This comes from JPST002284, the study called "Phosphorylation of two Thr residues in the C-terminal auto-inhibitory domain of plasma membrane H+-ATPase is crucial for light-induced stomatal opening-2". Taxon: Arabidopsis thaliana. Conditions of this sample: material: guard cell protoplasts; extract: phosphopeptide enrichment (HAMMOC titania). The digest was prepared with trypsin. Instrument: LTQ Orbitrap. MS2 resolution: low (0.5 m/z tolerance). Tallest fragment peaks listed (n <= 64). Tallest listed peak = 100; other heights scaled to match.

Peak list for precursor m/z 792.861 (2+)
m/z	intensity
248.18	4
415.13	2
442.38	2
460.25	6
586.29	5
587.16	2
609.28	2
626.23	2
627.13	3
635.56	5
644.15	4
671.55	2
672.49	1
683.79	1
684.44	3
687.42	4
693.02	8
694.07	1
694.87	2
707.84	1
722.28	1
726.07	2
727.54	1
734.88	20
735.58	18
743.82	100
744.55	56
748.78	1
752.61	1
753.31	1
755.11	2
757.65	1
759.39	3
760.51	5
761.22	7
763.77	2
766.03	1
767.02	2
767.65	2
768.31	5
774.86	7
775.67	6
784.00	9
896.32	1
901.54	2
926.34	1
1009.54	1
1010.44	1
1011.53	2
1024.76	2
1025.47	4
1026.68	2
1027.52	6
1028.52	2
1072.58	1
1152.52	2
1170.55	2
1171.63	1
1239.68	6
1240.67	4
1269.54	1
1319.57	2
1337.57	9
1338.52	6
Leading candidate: TVDVKQETGS(ph)PDTK - 99%
Mods: phosphorylation on S10; Calculated monoisotopic mass: 1583.7080 Da; Intensity explained: 53%; Backbone bonds with an ion: 8 of 13; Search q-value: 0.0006; Observed mass: 1583.707 Da; Residues whose order the peaks leave open: T1-V2, K5-Q6, E7-T8, P11-D12, T13-K14
Annotated peaks:
248.18	4	y2
415.13	2	b4
442.38	2	unknown
460.25	6	y4
586.29	5	y6-98
587.16	2	y6-98 isotope
609.28	2	unknown
626.23	2	unknown
627.13	3	y5
635.56	5	y11^2+
644.15	4	unknown
671.55	2	b6
672.49	1	b6 isotope
683.79	1	unknown
684.44	3	unknown
687.42	4	y7-98
693.02	8	y12^2+
694.07	1	unknown
694.87	2	unknown
707.84	1	unknown
722.28	1	unknown
726.07	2	unknown
727.54	1	unknown
734.88	20	unknown
735.58	18	unknown
743.82	100	precursor-98^2+
744.55	56	unknown
748.78	1	unknown
752.61	1	unknown
753.31	1	unknown
755.11	2	unknown
757.65	1	unknown
759.39	3	unknown
760.51	5	unknown
761.22	7	unknown
763.77	2	unknown
766.03	1	unknown
767.02	2	unknown
767.65	2	unknown
768.31	5	y7-17
774.86	7	unknown
775.67	6	unknown
784.00	9	precursor-18^2+
896.32	1	unknown
901.54	2	b8
926.34	1	unknown
1009.54	1	unknown
1010.44	1	unknown
1011.53	2	unknown
1024.76	2	unknown
1025.47	4	y9-17
1026.68	2	unknown
1027.52	6	b10-98
1028.52	2	b10-98 isotope
1072.58	1	y10-98
1152.52	2	unknown
1170.55	2	unknown
1171.63	1	y11-98
1239.68	6	b12-98
1240.67	4	b12-98 isotope
1269.54	1	unknown
1319.57	2	unknown
1337.57	9	b12
1338.52	6	b12 isotope